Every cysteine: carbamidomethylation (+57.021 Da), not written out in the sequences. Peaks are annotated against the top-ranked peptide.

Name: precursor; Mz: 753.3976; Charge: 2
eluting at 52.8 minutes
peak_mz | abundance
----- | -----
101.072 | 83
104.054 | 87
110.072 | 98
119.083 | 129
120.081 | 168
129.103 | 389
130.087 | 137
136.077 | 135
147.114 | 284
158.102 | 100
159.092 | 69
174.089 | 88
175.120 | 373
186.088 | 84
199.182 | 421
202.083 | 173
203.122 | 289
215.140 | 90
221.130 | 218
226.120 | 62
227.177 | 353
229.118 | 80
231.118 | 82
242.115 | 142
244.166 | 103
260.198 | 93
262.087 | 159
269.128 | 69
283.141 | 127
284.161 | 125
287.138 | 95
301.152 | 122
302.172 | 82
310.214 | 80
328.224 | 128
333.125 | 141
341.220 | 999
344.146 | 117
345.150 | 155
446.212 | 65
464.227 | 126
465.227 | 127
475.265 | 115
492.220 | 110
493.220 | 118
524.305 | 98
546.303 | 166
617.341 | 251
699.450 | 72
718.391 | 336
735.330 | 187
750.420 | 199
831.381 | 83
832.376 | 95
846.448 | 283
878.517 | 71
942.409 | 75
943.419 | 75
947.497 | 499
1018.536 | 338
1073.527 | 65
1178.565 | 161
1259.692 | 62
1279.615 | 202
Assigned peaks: 101.072 imm. Q, 175.120 y(1), 199.182 a(2), 227.177 b(2), 283.141 int(ATQ-H2O), 301.152 int(ATQ), 310.214 b(3)-H2O, 328.224 b(3), 333.125 int(TCA), 446.212 int(LTCA), 475.265 y(5), 546.303 y(6), 617.341 y(7), 718.391 y(8), 846.448 y(9), 947.497 y(10), 1018.536 y(11), 1178.565 y(12), 1279.615 y(13)
Peptide candidates:
#1 LLTCATQTAASAAAR: very strong
Mods: only the fixed ones
Formula: C61H108N20O22S
Calculated mass: 1504.7668 Da
Share of listed intensity explained: 40%
Bonds covered: 10 of 14
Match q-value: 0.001
Species: Candida albicans
Termini: one end was not made by the enzyme
Order taken from the database: S11-A14

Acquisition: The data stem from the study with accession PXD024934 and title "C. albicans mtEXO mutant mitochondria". The sample analysed here came from Candida albicans. Sample conditions: material: isolated mitochondria; extract: FASP trypsin digest. The enzyme used for digestion was trypsin. Spectra from LTQ Orbitrap Elite, fragmentation method HCD.